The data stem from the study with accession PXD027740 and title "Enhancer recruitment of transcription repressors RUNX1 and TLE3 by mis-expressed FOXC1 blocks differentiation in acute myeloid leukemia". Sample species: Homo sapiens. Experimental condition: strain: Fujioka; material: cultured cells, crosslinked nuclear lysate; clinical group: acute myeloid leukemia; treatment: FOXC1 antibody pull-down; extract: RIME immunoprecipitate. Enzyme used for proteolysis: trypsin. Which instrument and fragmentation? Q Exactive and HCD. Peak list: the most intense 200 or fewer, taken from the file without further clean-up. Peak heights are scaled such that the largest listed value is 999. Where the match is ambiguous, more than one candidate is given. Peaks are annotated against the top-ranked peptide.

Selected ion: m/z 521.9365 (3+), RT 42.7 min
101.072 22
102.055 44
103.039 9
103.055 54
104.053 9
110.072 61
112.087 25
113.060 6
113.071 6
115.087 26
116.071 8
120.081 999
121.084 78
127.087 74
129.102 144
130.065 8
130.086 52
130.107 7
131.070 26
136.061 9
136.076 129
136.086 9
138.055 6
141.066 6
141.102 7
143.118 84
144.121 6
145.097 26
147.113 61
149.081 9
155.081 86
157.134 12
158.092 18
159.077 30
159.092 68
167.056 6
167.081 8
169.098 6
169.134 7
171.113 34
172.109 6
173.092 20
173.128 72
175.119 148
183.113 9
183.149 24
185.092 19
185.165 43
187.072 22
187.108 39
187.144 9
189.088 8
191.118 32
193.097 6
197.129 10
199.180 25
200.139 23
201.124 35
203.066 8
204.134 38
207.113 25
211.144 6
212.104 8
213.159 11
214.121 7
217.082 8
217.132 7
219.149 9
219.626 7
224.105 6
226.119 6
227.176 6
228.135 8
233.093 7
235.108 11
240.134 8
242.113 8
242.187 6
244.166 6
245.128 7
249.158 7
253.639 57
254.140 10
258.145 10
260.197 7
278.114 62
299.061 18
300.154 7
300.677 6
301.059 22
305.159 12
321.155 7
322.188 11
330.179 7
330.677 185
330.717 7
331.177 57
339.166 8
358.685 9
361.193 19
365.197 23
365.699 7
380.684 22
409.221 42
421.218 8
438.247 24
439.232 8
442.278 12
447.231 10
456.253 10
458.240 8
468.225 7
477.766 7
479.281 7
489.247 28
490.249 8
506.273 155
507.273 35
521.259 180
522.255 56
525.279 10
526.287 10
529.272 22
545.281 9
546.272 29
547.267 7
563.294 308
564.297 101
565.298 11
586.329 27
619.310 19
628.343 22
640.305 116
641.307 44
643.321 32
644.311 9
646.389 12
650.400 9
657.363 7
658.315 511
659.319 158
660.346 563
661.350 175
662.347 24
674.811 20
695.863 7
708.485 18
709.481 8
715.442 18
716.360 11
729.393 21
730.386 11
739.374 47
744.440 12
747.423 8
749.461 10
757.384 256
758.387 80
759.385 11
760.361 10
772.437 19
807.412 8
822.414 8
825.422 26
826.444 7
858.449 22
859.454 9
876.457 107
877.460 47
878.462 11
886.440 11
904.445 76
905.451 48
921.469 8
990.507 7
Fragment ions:
175.119: y1
322.188: y2
409.221: y3
506.273: y4
253.639: y4^2
563.294: y5
660.346: y6
330.677: y6^2
807.412: y7
187.072: b2
300.154: b3
456.253: b4
658.315: b6
757.384: b7
904.445: b8
158.092: y1-17
305.159: y2-17
489.247: y4-17
245.128: y4-17^2
545.281: y5-18
546.272: y5-17
643.321: y6-17
438.247: b4-18
439.232: b4-17
219.626: b4-18^2
525.279: b5-18
640.305: b6-18
739.374: b7-18
886.440: b8-18
102.055: a1
159.077: a2
729.393: a7
876.457: a8
127.087: int(PG-28)
143.118: int(GL-28)
155.081: int(PG)
167.081: int(PS-18)
171.113: int(GL)
185.092: int(PS)
203.066: int(SD)
207.113: int(SF-28)
224.105: int(GPS-18)
235.108: int(SF)
242.113: int(GPS)
339.166: int(PGPS)
112.087: imm(R-17)
120.081: imm(F)
121.084: imm(F) 13C
144.121: int(GL-28) 13C
254.140: y4^2 13C
331.177: y6^2 13C
490.249: y4-17 13C
507.273: y4 13C
564.297: y5 13C
565.298: y5 13C2
641.307: b6-18 13C
659.319: b6 13C
661.350: y6 13C
662.347: y6 13C2
758.387: b7 13C
759.385: b7 13C2
877.460: a8 13C
878.462: a8 13C2
905.451: b8 13C
Candidates:
1. EGLRSDVFPGPSFR, 99%
Modifications: none
Explained intensity: 70%
Cleavages seen: 11 of 13
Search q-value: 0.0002
Stretches of unproven order: E1-G2, S5-D6